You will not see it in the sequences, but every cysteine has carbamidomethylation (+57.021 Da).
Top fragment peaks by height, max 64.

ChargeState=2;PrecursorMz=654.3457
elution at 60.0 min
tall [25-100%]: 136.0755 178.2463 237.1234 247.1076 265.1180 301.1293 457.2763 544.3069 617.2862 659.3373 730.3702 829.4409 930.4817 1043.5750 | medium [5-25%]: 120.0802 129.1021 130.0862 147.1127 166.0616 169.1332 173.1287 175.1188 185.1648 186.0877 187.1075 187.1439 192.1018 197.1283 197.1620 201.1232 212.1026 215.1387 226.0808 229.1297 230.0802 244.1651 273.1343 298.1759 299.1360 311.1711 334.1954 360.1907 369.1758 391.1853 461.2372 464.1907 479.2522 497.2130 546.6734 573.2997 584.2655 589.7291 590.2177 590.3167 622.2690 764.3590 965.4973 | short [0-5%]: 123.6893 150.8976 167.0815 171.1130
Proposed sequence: YTITVADSPNVK
Estimated confidence: secure, 99%
Next best: none close
Molecular formula: C58H94N14O20
Monoisotopic mass: 1306.6769 Da
Bonds covered: 8 of 11
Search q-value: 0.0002
Observed mass: 1306.677 Da
Order taken from the database: Y1-T2, P9-V11
Peak identities:
mz,ion
730.3702,y7+
930.4817,y9+
829.4409,y8+
457.2763,y4+
544.3069,y5+
136.0755,Y immonium
247.1076,b2-H2O+
237.1234,a2+
265.1180,b2+
659.3373,y6+
1043.5750,y10+
215.1387,internal TI
187.1439,internal TI-CO
129.1021,y1-H2O+
461.2372,b4-H2O+
147.1127,y1+
212.1026,internal PN
311.1711,internal PNV
201.1232,internal TV
360.1907,b3-H2O+
197.1283,internal TI-H2O
173.1287,internal TV-CO
479.2522,b4+
299.1360,internal SPN
130.0862,y1-NH3+
171.1130,internal VA

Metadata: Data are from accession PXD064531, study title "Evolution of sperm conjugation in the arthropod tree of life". Conditions of this sample: organism: Cuerna striata; material: spermatostyles (pooled from several males); extract: SDS-PAGE gel slice, in-gel tryptic digest; fraction: gel slice 3. Digestion protease: trypsin. Mass spectrometer: Orbitrap Fusion Lumos.